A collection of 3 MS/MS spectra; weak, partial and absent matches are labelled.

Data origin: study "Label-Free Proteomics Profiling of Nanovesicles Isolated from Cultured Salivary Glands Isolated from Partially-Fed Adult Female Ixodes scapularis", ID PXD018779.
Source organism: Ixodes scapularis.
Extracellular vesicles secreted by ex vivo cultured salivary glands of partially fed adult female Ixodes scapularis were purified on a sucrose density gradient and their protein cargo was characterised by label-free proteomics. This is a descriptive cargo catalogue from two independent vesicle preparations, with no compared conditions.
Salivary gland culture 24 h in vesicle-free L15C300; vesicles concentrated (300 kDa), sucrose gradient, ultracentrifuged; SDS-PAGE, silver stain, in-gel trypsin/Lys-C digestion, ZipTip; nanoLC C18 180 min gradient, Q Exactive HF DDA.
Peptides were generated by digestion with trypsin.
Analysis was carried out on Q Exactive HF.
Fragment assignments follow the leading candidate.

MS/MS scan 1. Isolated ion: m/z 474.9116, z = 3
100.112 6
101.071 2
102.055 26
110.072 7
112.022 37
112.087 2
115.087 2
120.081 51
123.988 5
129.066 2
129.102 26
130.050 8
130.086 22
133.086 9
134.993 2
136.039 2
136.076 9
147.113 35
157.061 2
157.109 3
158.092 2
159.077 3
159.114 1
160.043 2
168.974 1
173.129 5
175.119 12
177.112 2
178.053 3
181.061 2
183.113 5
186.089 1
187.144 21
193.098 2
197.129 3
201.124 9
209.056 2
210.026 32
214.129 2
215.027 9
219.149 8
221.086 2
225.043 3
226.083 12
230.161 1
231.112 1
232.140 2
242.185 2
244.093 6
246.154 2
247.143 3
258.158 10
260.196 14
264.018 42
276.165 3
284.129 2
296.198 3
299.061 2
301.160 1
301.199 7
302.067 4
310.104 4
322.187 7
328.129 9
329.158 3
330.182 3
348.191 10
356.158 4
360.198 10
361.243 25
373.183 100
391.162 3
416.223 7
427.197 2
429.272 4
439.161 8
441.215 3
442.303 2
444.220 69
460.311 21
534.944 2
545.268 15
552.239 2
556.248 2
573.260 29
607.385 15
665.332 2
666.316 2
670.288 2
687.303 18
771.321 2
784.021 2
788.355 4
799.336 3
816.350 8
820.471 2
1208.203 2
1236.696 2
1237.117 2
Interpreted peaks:
y1 +K	147.113
y2 +I	260.196
y3 +T	361.243
y4 +V	460.311
y5 +F	607.385
b2 +RT	258.158
b3 +N[+0.9840]	373.183
b4 +A	444.220
b5 +E	573.260
b6 +N	687.303
b7 +E	816.350
y1-H2O	129.102
y1-NH3	130.086
y2-H2O	242.185
y4-H2O	442.303
y6-NH3 2+	360.198
b3-NH3	356.158
b4-NH3	427.197
b6-NH3	670.288
b7-NH3	799.336
a2	230.161
a4	416.223
a5	545.268
a7	788.355
internal-VT-CO	173.129
internal-VT-H2O	183.113
internal-VT	201.124
internal-FV-CO	219.149
internal-EN-H2O	226.083
internal-EN	244.093
internal-FV	247.143
internal-FVT-H2O	330.182
internal-FVT	348.191
internal-NEF	391.162
imm(E)	102.055
imm(R-NH3)	112.087
imm(F)	120.081
Plausible peptides:
* RTN[+0.9840]AENEFVTIK (99%)
Mods: deamidation on N3 | Measured neutral mass: 1421.713 Da

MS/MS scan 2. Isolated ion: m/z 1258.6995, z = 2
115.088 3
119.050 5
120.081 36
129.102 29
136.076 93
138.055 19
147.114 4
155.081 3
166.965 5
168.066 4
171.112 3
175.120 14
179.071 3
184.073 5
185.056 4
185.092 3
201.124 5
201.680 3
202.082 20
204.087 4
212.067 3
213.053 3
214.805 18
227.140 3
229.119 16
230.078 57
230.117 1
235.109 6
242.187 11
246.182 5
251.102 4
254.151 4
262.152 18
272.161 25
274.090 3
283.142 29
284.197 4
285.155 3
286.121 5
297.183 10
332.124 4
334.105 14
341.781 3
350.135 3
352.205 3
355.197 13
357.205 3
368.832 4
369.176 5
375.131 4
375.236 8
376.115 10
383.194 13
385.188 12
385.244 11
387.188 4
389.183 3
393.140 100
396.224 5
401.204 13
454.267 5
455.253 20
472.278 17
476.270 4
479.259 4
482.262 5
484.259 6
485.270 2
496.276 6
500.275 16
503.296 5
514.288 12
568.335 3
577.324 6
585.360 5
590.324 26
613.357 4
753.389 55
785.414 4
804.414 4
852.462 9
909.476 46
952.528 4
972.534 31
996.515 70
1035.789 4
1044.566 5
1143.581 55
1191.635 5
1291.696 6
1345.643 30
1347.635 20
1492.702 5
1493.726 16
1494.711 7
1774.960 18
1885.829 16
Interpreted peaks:
y1 +K	147.114
y2 +V	246.182
y4 +TE	476.270
y5 +T	577.324
y9	972.534
y12 +TFA	1291.696
y17	1774.960
b2 +VE	229.119
b4 +TG	387.188
b5 +L	500.275
b6 +L	613.357
y1-H2O	129.102
b4-H2O	369.176
b5-H2O	482.262
a2	201.124
a5	472.278
a6	585.360
imm(F)	120.081
Plausible peptides:
* VETGLLKPGMVVTFAPANITTEVK via the M+1 peak (65%)
* another sequence or form (35%)
Measured neutral mass: 2515.384 Da (M+1 peak)

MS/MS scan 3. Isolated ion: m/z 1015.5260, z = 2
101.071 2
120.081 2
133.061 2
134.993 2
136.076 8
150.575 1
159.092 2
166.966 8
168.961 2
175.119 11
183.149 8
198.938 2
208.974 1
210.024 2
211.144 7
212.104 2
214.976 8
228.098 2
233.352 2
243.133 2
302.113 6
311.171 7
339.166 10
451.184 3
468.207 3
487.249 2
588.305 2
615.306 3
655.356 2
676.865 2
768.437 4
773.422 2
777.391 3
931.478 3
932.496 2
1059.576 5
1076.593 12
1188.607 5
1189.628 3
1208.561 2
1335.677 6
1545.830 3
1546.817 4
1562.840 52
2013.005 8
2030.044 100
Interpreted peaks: -
Plausible peptides: none found
Measured neutral mass: 2029.037 Da